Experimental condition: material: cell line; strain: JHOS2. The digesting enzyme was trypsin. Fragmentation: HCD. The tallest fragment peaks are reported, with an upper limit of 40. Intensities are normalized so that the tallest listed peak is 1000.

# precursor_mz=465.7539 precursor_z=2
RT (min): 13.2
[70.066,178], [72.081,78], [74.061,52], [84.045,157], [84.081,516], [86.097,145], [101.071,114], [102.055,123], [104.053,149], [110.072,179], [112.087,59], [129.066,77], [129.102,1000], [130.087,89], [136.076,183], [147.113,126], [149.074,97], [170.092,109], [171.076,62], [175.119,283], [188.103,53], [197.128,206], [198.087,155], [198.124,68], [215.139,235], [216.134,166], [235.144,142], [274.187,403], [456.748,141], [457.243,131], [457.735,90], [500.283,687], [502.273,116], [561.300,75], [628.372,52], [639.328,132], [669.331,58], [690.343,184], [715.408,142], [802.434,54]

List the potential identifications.
QSSKPEVR
Probability: 99%

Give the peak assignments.
imm P 70.07; imm V 72.08; imm E-18 84.05; imm K-17 84.08; a1 101.07; imm E 102.06; imm R-17 112.09; y1 175.12; a2 188.10; b2-18 198.09; y2 274.19; precursor-18^2 456.75; precursor-17^2 457.24; y4 500.28; y5 628.37; y6 715.41; y7 802.43